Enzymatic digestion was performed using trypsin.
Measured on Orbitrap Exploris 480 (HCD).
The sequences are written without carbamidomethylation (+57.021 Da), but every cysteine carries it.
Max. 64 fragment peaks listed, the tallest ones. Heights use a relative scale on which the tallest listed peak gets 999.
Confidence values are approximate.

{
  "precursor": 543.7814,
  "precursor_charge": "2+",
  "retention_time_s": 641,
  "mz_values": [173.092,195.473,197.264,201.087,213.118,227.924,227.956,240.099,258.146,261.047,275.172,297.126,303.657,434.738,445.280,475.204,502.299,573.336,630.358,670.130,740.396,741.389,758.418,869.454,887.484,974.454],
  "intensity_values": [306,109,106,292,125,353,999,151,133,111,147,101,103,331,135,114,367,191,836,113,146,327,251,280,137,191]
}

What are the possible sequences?
AEQQGAGGLQK
Est. probability: 99%

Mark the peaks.
a2 = 173.092, b2 = 201.087, y2-NH3 = 258.146, y2 = 275.172, y4 = 445.280, y5 = 502.299, y6 = 573.336, y7 = 630.358, y8-NH3 = 741.389, y8 = 758.418, y9-NH3 = 869.454

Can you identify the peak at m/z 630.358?
The annotation at m/z 630.358 is y7, which stands for the last 7 residues (GAGGLQK), charge 1+.

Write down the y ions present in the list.
y2, y4, y5, y6, y7 and y8.

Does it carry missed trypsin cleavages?
Zero missed sites.

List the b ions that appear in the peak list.
b2.